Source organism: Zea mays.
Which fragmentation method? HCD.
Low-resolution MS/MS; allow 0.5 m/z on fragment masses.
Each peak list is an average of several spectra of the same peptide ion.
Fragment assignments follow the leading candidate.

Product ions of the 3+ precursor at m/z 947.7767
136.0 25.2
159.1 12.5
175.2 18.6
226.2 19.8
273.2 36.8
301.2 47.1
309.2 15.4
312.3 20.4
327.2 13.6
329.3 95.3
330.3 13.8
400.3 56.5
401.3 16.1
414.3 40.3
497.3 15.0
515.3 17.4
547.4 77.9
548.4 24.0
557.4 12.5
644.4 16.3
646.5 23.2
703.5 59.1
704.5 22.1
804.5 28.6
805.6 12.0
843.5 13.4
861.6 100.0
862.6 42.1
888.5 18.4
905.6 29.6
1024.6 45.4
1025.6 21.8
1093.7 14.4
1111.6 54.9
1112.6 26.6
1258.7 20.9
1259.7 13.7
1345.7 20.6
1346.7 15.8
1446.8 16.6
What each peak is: y1 +R (175.2) | y3 +PG (329.3) | y4 +A (400.3) | y5 +F (547.4) | y6 +V (646.5) | y7 +G (703.5) | y8 +T (804.5) | y9 +G (861.6) | y10 +Y (1024.6) | y11 +S (1111.6) | y12 +F (1258.7) | y13 +S (1345.7) | y14 +T (1446.8) | b2 +NW (301.2) | b3 +L (414.3) | b4 +T (515.3) | b7 +FNE (905.6) | y3-NH3 (312.3) | y9-H2O (843.5) | y11-H2O (1093.7) | b4-H2O (497.3) | b5-H2O (644.4) | b7-NH3 (888.5) | a2 (273.2) | immonium Y (136.0) | immonium W (159.1) | y4 M+1 (401.3) | y5 M+1 (548.4) | y7 M+1 (704.5) | y8 M+1 (805.6) | y9 M+1 (862.6) | y10 M+1 (1025.6) | y11 M+1 (1112.6) | y12 M+1 (1259.7) | y13 M+1 (1346.7)
Top hit: NWLTFNEP[+15.9949]Q[+0.9840]TFTSFSYGTGVFAPGR
Assignment confidence: confident, 98%
Elemental formula: C132H181N31O40; Theoretical neutral mass: 2840.3082 Da; Intensity explained: 94%; Bonds covered: 17 of 24